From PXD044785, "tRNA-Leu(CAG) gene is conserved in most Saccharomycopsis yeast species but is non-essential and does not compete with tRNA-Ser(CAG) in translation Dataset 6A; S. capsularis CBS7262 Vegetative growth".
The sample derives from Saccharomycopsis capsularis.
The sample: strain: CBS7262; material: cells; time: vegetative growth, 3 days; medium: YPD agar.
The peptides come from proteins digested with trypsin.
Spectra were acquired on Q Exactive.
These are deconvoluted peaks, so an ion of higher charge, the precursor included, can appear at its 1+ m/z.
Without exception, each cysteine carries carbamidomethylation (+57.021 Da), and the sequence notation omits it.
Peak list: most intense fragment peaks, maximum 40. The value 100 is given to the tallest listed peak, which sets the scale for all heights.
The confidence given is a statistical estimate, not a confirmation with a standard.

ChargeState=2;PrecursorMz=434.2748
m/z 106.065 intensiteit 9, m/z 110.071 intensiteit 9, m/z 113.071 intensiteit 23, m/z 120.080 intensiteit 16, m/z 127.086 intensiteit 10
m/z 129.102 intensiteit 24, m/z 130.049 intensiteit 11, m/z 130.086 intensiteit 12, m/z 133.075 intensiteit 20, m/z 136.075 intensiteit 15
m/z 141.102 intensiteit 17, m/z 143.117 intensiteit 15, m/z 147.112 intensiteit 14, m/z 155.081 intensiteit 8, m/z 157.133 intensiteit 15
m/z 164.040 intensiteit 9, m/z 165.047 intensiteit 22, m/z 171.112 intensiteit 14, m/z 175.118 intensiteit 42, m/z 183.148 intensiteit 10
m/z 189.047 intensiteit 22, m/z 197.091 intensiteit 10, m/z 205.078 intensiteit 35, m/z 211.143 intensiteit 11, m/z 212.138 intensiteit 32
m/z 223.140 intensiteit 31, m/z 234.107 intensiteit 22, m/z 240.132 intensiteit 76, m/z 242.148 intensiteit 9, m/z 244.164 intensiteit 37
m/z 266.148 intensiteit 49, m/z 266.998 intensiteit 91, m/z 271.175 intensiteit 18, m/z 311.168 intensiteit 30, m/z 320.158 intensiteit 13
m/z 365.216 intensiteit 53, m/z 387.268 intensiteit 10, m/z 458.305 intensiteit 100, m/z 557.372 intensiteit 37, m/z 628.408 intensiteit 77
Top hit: (+26)-VNAVAVLR, probability 85%
Theoretical neutral mass: 866.5338 Da
Error: +1.5 ppm
Source protein: Superoxide dismutase [Cu-Zn] (DASC09_023570, A0AAV5QKD6)
Position in protein: 2-9
Order taken from the database: V1-N2, V6-L7
Labelled peaks:
458.305  y4
628.408  y6
240.132  b2
175.118  y1
557.372  y5
212.138  a2
311.168  b3
271.175  y2-NH3
387.268  y3
242.148  internal-AVA